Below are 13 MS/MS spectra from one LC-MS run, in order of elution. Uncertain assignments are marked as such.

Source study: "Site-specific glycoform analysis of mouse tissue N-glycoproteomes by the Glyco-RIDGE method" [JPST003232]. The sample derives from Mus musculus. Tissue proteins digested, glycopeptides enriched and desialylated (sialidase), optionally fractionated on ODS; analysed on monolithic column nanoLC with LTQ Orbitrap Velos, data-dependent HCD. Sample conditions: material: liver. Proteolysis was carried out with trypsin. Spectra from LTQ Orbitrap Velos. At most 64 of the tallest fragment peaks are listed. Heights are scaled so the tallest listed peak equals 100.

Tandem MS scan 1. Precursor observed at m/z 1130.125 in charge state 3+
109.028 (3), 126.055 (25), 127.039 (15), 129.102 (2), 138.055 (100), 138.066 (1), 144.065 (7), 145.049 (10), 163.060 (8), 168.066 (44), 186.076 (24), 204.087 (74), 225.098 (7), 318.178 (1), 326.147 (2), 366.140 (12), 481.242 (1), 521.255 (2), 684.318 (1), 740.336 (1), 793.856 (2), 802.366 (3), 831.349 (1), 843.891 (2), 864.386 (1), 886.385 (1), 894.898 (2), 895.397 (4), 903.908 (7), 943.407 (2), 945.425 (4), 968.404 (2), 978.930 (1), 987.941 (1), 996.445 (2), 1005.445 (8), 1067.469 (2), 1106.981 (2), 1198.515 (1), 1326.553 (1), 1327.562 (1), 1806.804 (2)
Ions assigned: 129.10 -> y1-H2O+; 138.06 -> ox HexNAc fragment; 144.07 -> ox HexNAc fragment; 168.07 -> ox HexNAc-2H2O; 186.08 -> ox HexNAc-H2O; 204.09 -> ox HexNAc; 225.10 -> b2+; 318.18 -> y3+; 326.15 -> b3+; 366.14 -> ox HexHexNAc; 481.24 -> y4+; 740.34 -> y6+; 802.37 -> Y0++; 864.39 -> b8+; 903.91 -> Y1++; 1005.45 -> Y2++; 1326.55 -> b12-NH3+; 1327.56 -> b12-NH3+ 13C; 1806.80 -> Y1+
Rank 1: SHTN(HexNAc4Hex6)TSHVMQYGNK
Conf.: good, 90%
Intensity explained: 76%
Backbone bonds with an ion: 5 of 13
Source protein: Legumain (Lgmn, O89017)

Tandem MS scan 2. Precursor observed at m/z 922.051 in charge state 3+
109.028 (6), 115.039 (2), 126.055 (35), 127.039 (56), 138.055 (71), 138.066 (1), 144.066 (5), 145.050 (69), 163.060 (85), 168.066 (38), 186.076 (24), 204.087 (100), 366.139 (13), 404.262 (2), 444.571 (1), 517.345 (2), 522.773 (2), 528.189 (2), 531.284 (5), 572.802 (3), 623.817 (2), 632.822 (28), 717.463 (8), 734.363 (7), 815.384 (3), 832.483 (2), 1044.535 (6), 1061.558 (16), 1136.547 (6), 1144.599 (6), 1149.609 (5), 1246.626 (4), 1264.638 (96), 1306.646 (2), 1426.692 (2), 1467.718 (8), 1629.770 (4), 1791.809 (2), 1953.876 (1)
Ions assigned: 138.06 -> ox HexNAc fragment; 144.07 -> ox HexNAc fragment; 168.07 -> ox HexNAc-2H2O; 186.08 -> ox HexNAc-H2O; 204.09 -> ox HexNAc; 366.14 -> ox HexHexNAc; 404.26 -> y3+; 517.35 -> y4+; 528.19 -> ox Hex2HexNAc; 531.28 -> Y0++; 632.82 -> Y1++; 717.46 -> y6+; 734.36 -> Y2++; 815.38 -> Y3++; 832.48 -> y7+; 1061.56 -> Y0+; 1264.64 -> Y1+; 1467.72 -> Y2+; 1629.77 -> Y3+; 1791.81 -> Y4+; 1953.88 -> Y5+
Rank 1: DN(HexNAc2Hex8)DSLITRK
Conf.: good, 90%
Intensity explained: 60%
Backbone bonds with an ion: 4 of 8
Source protein: Cholinesterase (Bche, Q03311)

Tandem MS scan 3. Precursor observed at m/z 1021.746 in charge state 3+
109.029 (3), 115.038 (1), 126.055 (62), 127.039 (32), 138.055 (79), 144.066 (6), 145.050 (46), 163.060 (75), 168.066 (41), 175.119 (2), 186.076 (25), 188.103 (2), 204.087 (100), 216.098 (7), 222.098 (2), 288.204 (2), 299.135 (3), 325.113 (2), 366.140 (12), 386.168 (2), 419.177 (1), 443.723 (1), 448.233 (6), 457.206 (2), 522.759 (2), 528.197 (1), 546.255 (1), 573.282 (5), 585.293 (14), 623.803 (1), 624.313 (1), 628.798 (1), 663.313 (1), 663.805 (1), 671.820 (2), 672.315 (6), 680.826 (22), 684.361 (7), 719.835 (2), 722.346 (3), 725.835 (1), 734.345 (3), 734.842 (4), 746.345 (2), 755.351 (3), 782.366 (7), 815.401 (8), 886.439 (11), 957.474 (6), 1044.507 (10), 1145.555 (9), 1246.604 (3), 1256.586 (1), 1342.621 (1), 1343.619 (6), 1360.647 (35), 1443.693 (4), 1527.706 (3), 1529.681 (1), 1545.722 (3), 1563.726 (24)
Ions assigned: 138.06 -> ox HexNAc fragment; 144.07 -> ox HexNAc fragment; 168.07 -> ox HexNAc-2H2O; 175.12 -> y1+; 186.08 -> ox HexNAc-H2O; 188.10 -> a2+; 204.09 -> ox HexNAc; 216.10 -> b2+; 288.20 -> y2+; 299.14 -> b3-H2O+; 366.14 -> ox HexHexNAc; 386.17 -> b4-H2O+; 443.72 -> y7++; 448.23 -> y3+; 522.76 -> y9++; 528.20 -> ox Hex2HexNAc; 546.26 -> b6+; 573.28 -> y10++; 585.29 -> y4+; 623.80 -> y11++; 680.83 -> Y0++; 684.36 -> y5+; 782.37 -> Y1++; 815.40 -> y6+; 886.44 -> y7+; 957.47 -> y8+; 1044.51 -> y9+; 1145.56 -> y10+; 1246.60 -> y11+; 1360.65 -> Y0+; 1563.73 -> Y1+
Rank 1: N(HexNAc2Hex8)TTSAAMVHC(cam)LR
Conf.: good, 90%
Intensity explained: 62%
Backbone bonds with an ion: 11 of 11
Source protein: Carboxylesterase 1E (Ces1e, Q64176)

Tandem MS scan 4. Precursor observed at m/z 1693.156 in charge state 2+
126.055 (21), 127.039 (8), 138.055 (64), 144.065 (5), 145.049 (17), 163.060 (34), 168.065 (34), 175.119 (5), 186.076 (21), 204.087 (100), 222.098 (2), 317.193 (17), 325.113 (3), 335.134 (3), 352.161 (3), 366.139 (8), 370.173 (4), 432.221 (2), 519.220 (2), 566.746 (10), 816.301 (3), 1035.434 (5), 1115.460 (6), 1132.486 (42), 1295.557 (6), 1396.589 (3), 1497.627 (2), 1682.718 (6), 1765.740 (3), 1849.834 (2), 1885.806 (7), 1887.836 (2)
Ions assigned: 138.06 -> ox HexNAc fragment; 144.07 -> ox HexNAc fragment; 168.07 -> ox HexNAc-2H2O; 175.12 -> y1+; 186.08 -> ox HexNAc-H2O; 204.09 -> ox HexNAc; 317.19 -> y3+; 366.14 -> ox HexHexNAc; 370.17 -> b4-H2O+; 432.22 -> y4+; 566.75 -> y10++; 1035.43 -> y9+; 1115.46 -> y10-NH3+; 1132.49 -> y10+; 1295.56 -> y11+; 1396.59 -> y12+; 1682.72 -> Y0+; 1885.81 -> Y1+
Rank 1: N(HexNAc2Hex8)ATTYPPMC(cam)SQDAAR
Conf.: good, 90%
Intensity explained: 77%
Backbone bonds with an ion: 7 of 14
Source protein: Carboxylesterase 1F (Ces1f, Q91WU0)

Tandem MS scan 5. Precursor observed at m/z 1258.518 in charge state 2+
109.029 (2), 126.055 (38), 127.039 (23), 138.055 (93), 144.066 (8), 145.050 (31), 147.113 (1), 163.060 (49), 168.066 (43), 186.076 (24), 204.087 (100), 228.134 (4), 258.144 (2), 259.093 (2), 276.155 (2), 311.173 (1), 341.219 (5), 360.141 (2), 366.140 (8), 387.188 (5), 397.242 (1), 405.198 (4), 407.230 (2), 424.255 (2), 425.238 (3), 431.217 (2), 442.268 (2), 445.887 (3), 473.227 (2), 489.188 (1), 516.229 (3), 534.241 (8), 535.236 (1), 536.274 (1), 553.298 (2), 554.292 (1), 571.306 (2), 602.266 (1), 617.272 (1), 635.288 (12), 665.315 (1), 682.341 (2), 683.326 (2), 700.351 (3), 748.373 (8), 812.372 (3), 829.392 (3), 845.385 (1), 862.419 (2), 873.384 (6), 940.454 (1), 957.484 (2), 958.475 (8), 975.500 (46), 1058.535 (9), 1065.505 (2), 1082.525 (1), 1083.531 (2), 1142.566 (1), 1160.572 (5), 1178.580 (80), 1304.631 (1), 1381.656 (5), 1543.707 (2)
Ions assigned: 138.06 -> ox HexNAc fragment; 144.07 -> ox HexNAc fragment; 147.11 -> y1+; 168.07 -> ox HexNAc-2H2O; 186.08 -> ox HexNAc-H2O; 204.09 -> ox HexNAc; 228.13 -> b2+; 258.14 -> y2-H2O+; 259.09 -> int. EE; 276.16 -> y2+; 341.22 -> b3+; 360.14 -> int. TEE; 366.14 -> ox HexHexNAc; 387.19 -> y3-H2O+; 405.20 -> y3+; 424.26 -> b4-H2O+; 425.24 -> b4-NH3+; 442.27 -> b4+; 473.23 -> int. LTEE; 516.23 -> y4-H2O+; 534.24 -> y4+; 553.30 -> b5-H2O+; 571.31 -> b5+; 617.27 -> y5-H2O+; 635.29 -> y5+; 682.34 -> b6-H2O+; 683.33 -> b6-NH3+; 700.35 -> b6+; 748.37 -> y6+; 812.37 -> b7-NH3+; 829.39 -> b7+; 845.39 -> y7-NH3+; 862.42 -> y7+; 975.50 -> Y0+; 1178.58 -> Y1+; 1381.66 -> Y2+; 1543.71 -> Y3+
Rank 1: LN(HexNAc2Hex7)LTEEEK
Conf.: good, 90%
Intensity explained: 72%
Backbone bonds with an ion: 7 of 7
Source protein: Carboxylic ester hydrolase (Ces2g, E9PV38)

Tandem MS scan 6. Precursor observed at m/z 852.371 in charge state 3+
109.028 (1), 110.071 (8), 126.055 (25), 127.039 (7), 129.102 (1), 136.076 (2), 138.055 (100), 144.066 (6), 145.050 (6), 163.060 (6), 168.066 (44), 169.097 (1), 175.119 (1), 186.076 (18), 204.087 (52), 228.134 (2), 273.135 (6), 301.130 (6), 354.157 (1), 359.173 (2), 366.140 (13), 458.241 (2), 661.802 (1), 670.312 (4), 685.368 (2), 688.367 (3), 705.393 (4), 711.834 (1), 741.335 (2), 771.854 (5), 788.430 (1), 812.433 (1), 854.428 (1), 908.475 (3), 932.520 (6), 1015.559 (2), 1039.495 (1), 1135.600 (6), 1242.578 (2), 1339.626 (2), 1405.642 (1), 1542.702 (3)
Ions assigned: 129.10 -> y1-H2O+; 138.06 -> ox HexNAc fragment; 144.07 -> ox HexNAc fragment; 168.07 -> ox HexNAc-2H2O; 186.08 -> ox HexNAc-H2O; 204.09 -> ox HexNAc; 228.13 -> b2+; 359.17 -> int. PFN; 366.14 -> ox HexHexNAc; 458.24 -> int. PFNV; 685.37 -> b6+; 688.37 -> y6-NH3+; 705.39 -> y6+; 932.52 -> Y0+; 1135.60 -> Y1+
Rank 1: VQPFN(HexNAc4Hex5)VTK
Conf.: good, 90%
Intensity explained: 72%
Backbone bonds with an ion: 2 of 7
Source protein: Lysosome-associated membrane glycoprotein 2 (Lamp2, P17047)

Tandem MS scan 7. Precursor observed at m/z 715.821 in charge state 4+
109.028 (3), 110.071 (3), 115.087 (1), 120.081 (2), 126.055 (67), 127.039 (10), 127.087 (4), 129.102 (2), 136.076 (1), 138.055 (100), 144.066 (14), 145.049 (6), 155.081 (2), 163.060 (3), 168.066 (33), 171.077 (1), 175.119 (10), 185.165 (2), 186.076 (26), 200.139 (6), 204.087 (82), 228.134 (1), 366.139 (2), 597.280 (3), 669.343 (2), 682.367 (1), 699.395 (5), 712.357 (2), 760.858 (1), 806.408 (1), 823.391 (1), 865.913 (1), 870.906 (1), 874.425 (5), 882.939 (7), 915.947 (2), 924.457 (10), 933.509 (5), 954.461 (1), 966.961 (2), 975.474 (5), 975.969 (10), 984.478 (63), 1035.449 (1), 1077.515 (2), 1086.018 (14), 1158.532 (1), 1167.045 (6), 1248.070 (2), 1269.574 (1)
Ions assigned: 110.07 -> immonium H; 127.09 -> int. PG-CO; 138.06 -> ox HexNAc fragment; 144.07 -> ox HexNAc fragment; 155.08 -> int. PG; 168.07 -> ox HexNAc-2H2O; 175.12 -> y1+; 186.08 -> ox HexNAc-H2O; 200.14 -> a2+; 204.09 -> ox HexNAc; 228.13 -> b2+; 366.14 -> ox HexHexNAc; 682.37 -> y6-NH3+; 699.40 -> y6+; 712.36 -> y12++; 760.86 -> y13-NH3++; 882.94 -> Y0++; 933.51 -> y8+; 984.48 -> Y1++; 1086.02 -> Y2++; 1167.05 -> Y3++; 1248.07 -> Y4++
Rank 1: NIN(HexNAc3Hex3)SSC(cam)RPHPGAWLR
Conf.: good, 90%
Intensity explained: 73%
Backbone bonds with an ion: 5 of 14
Source protein: GDH/6PGL endoplasmic bifunctional protein (H6pd, Q8CFX1)

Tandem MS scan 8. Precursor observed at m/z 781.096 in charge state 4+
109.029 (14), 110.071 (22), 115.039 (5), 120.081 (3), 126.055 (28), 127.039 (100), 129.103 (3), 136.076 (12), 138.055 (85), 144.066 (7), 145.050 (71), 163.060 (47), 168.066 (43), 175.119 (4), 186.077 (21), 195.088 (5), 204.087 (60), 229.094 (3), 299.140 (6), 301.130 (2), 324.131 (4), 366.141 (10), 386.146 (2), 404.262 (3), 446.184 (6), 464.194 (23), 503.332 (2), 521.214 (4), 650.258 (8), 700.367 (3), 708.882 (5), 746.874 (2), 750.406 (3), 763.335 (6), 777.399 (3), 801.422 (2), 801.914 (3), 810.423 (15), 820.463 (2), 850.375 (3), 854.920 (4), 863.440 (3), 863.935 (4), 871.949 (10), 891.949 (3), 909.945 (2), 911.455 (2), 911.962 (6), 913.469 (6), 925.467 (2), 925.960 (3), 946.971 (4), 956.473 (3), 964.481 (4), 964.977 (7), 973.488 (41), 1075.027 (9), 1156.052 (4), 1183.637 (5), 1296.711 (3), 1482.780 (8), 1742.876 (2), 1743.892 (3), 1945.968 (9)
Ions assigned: 110.07 -> immonium H; 129.10 -> y1-H2O+; 136.08 -> immonium Y; 138.06 -> ox HexNAc fragment; 144.07 -> ox HexNAc fragment; 168.07 -> ox HexNAc-2H2O; 186.08 -> ox HexNAc-H2O; 195.09 -> int. HG; 204.09 -> ox HexNAc; 299.14 -> a2+; 301.13 -> int. YH; 324.13 -> int. HGE; 366.14 -> ox HexHexNAc; 404.26 -> y3+; 446.18 -> b3-H2O+; 464.19 -> b3+; 503.33 -> y4+; 521.21 -> b4+; 650.26 -> b5+; 700.37 -> y12-NH3++; 708.88 -> y12++; 850.38 -> b7+; 871.95 -> Y0++; 973.49 -> Y1++; 1075.03 -> Y2++; 1156.05 -> Y3++; 1742.88 -> Y0+; 1743.89 -> Y0+ 13C; 1945.97 -> Y1+
Rank 1: YYHGELSYLN(HexNAc2Hex6)VTRK
Conf.: good, 90%
Intensity explained: 52%
Backbone bonds with an ion: 7 of 13

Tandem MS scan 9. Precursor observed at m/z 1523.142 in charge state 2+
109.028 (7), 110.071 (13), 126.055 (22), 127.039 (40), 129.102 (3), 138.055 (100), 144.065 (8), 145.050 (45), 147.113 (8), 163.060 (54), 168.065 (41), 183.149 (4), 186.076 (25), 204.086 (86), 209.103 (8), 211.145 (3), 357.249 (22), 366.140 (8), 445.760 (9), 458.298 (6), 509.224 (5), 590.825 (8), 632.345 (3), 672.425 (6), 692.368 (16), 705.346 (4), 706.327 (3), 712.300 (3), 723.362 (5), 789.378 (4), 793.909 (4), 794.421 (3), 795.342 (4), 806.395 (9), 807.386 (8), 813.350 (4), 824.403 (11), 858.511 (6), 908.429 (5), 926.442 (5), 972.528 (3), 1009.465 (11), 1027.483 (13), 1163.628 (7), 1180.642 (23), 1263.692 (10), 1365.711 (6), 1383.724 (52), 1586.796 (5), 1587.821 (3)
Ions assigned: 110.07 -> immonium H; 129.10 -> y1-H2O+; 138.06 -> ox HexNAc fragment; 144.07 -> ox HexNAc fragment; 147.11 -> y1+; 168.07 -> ox HexNAc-2H2O; 183.15 -> int. PL-CO; 186.08 -> ox HexNAc-H2O; 204.09 -> ox HexNAc; 209.10 -> b2+; 211.15 -> int. PL; 357.25 -> y3+; 366.14 -> ox HexHexNAc; 458.30 -> y4+; 509.22 -> b4+; 590.83 -> Y0++; 672.43 -> y6+; 692.37 -> Y1++; 705.35 -> b6-H2O+; 706.33 -> b6-NH3+; 723.36 -> b6+; 793.91 -> Y2++; 806.40 -> b7-H2O+; 807.39 -> b7-NH3+; 824.40 -> b7+; 858.51 -> y7+; 1180.64 -> Y0+; 1383.72 -> Y1+; 1586.80 -> Y2+
Rank 1: HAN(HexNAc2Hex9)WTLTPLK
Conf.: good, 90%
Intensity explained: 66%
Backbone bonds with an ion: 6 of 9
Source protein: Serum paraoxonase/arylesterase 1 (Pon1, P52430)

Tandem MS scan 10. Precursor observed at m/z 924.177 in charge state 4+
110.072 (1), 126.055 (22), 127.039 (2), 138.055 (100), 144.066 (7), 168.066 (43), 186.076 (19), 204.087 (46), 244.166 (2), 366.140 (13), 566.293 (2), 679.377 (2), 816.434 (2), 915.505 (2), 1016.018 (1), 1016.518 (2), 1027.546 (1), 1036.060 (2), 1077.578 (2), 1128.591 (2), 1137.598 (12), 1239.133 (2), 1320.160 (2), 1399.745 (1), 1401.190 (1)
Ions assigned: 110.07 -> immonium H; 138.06 -> ox HexNAc fragment; 144.07 -> ox HexNAc fragment; 168.07 -> ox HexNAc-2H2O; 186.08 -> ox HexNAc-H2O; 204.09 -> ox HexNAc; 244.17 -> y2+; 366.14 -> ox HexHexNAc; 566.29 -> b5+; 679.38 -> b6+; 816.43 -> b7+; 915.51 -> b8+; 1036.06 -> Y0++; 1137.60 -> Y1++; 1239.13 -> Y2++; 1320.16 -> Y3++; 1399.75 -> b13+; 1401.19 -> Y4++
Rank 1: SLLDHLHVGVGRDN(HexNAc4Hex5)VSQPK
Conf.: good, 90%
Intensity explained: 89%
Backbone bonds with an ion: 6 of 18
Source protein: Metal cation symporter ZIP14 (Slc39a14, Q75N73)

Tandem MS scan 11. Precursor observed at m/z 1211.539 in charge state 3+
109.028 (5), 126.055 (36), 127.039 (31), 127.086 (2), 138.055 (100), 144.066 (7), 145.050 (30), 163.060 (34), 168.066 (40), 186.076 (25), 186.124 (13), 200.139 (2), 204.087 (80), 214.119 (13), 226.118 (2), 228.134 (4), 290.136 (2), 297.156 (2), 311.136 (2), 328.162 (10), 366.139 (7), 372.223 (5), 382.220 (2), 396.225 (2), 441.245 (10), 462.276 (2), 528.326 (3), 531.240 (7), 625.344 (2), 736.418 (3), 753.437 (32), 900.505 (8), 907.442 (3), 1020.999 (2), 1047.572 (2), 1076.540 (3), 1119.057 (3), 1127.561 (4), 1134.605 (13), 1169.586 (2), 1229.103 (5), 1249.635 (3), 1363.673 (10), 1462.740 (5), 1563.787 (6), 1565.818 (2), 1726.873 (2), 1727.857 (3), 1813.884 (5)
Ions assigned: 138.06 -> ox HexNAc fragment; 144.07 -> ox HexNAc fragment; 168.07 -> ox HexNAc-2H2O; 186.08 -> ox HexNAc-H2O; 186.12 -> a2+; 200.14 -> int. NI-CO; 204.09 -> ox HexNAc; 214.12 -> b2+; 226.12 -> int. PQ; 228.13 -> int. NI; 311.14 -> b3-NH3+; 328.16 -> b3+; 366.14 -> ox HexHexNAc; 372.22 -> y3+; 382.22 -> int. PQR; 441.25 -> b4+; 528.33 -> y4+; 736.42 -> y6-NH3+; 753.44 -> y6+; 900.51 -> y7+; 907.44 -> y15++; 1021.00 -> y17++; 1047.57 -> y8+; 1127.56 -> Y0++; 1134.61 -> y9+; 1229.10 -> Y1++; 1249.64 -> y10+; 1363.67 -> y11+; 1462.74 -> y12+; 1563.79 -> y13+; 1726.87 -> y14+; 1813.88 -> y15+
Rank 1: NVNISYTVNDSFFPQRPQK with an N-glycan of composition HexNAc2Hex6 (+1378.476 Da) (unlocalised)
Conf.: good, 90%

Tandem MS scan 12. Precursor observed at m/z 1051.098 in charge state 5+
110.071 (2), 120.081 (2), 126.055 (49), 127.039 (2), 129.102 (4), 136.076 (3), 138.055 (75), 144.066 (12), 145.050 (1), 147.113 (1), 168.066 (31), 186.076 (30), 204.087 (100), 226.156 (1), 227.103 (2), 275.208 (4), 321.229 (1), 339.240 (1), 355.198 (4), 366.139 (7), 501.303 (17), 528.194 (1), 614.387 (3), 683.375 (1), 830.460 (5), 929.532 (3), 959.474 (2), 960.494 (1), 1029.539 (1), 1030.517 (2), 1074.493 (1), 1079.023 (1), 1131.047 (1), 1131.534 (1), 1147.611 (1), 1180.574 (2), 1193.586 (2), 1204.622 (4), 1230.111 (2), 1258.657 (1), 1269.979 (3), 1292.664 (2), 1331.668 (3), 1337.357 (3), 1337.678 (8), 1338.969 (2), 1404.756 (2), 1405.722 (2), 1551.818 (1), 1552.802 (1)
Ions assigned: no ion series assigned
Rank 1: no reliable match

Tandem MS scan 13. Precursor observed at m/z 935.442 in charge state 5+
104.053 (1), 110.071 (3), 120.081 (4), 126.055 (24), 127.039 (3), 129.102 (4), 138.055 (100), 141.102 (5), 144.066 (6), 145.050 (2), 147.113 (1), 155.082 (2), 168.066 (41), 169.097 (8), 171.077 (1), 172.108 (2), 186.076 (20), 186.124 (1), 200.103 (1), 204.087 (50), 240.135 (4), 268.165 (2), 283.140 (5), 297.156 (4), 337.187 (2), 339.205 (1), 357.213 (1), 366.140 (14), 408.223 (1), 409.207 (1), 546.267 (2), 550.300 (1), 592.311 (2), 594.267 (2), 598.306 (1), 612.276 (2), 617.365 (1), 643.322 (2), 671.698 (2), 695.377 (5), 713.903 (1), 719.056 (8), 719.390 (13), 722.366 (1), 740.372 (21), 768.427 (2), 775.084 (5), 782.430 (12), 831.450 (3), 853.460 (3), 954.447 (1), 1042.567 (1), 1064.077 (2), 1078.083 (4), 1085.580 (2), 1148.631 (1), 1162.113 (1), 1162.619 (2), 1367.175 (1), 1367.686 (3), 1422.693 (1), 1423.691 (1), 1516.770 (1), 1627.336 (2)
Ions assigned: no ion series assigned
Rank 1: no reliable match